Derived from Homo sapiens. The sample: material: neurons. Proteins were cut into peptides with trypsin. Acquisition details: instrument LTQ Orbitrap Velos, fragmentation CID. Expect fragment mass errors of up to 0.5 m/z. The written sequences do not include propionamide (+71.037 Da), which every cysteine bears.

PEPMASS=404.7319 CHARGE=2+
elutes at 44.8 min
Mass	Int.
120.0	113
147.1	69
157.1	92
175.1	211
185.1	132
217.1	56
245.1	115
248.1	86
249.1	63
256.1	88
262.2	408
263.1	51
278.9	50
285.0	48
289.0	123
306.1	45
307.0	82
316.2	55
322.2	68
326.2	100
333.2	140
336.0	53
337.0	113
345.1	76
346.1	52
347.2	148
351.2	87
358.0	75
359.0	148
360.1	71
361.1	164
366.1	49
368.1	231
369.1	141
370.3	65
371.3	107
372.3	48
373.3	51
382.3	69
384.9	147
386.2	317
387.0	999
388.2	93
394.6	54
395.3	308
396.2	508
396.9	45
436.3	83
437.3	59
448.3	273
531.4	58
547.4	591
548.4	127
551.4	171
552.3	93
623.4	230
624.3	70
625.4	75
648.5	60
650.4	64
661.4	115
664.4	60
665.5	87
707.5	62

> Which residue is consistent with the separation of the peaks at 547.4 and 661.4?
The spacing of 114.0 matches asparagine (N), whose residue mass is 114.0.

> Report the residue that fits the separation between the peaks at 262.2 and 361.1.
The observed gap, 98.9, agrees with the residue mass of valine (V), 99.1.

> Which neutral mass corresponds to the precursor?
807.449 Da, found by subtracting 1.00728 from the m/z and multiplying the difference by 2.

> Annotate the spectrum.
147.1 y1, 245.1 b2-NH3, 248.1 y2, 262.2 b2, 333.2 a3, 347.2 y3, 361.1 b3, 396.2 precursor-H2O(2+), 448.3 y4, 547.4 y5, 548.4 y5 13C, 661.4 y6

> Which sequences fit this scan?
FNVTVTK
How sure: 99%

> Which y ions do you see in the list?
y1, y2, y3, y4, y5 and y6.